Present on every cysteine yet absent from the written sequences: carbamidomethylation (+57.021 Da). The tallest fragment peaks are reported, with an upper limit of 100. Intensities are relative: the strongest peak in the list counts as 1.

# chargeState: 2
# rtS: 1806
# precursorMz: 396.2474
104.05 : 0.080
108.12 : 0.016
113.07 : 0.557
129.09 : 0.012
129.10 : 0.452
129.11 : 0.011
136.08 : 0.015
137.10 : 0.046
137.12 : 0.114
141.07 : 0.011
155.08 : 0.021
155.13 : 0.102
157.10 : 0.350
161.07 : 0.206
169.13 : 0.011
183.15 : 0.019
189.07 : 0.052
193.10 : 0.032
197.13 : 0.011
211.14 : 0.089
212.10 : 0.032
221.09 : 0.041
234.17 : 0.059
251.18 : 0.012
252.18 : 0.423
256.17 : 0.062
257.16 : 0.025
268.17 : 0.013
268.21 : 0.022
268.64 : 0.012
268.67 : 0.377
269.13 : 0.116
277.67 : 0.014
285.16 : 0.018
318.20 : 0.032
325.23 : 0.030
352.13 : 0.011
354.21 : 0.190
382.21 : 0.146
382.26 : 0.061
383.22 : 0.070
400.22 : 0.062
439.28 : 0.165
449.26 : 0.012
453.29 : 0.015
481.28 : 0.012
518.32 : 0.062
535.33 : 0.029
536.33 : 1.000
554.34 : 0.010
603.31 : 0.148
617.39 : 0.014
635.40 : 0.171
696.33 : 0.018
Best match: GVVPGGGLK[+8.0142], confident
Mods: a heavy SILAC label on K9
Chemical formula: C29[13C]6H62N8[15N]2O10
Share of listed intensity explained: 58%
Source protein: Eukaryotic translation initiation factor 3 subunit J (EIF3J, O75822)
Organism: Homo sapiens
Measured neutral mass: 790.480 Da
Explained peaks: 155.13 is y1; 268.21 is y2; 325.23 is y3; 382.26 is y4; 439.28 is y5; 536.33 is y6; 268.67 is y6++; 635.40 is y7; 318.20 is y7++; 157.10 is b2; 256.17 is b3; 137.12 is y1-H2O; 129.10 is a2; 155.08 is int(PG); 169.13 is int(VP-CO); 197.13 is int(VP); 212.10 is int(PGG); 269.13 is int(PGGG); 285.16 is int(GGGL); 382.21 is int(PGGGL)

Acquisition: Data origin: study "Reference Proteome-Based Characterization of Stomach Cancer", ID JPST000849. Biological source: Homo sapiens. Quantitative proteomic characterization of stomach (gastric) cancer cell lines using a SILAC-labelled reference proteome as an internal standard. Several gastric cancer cell lines (SNU-1, SNU-5, SNU-16, MKN-45, MKN-74) were analysed with replicates and peptide fractionation. Recorded for this sample: strain: SNU-5; material: cells; health: stomach cancer; fraction: fraction 7. Digestion was done with trypsin. Fragmentation by HCD; spectra measured on Q Exactive.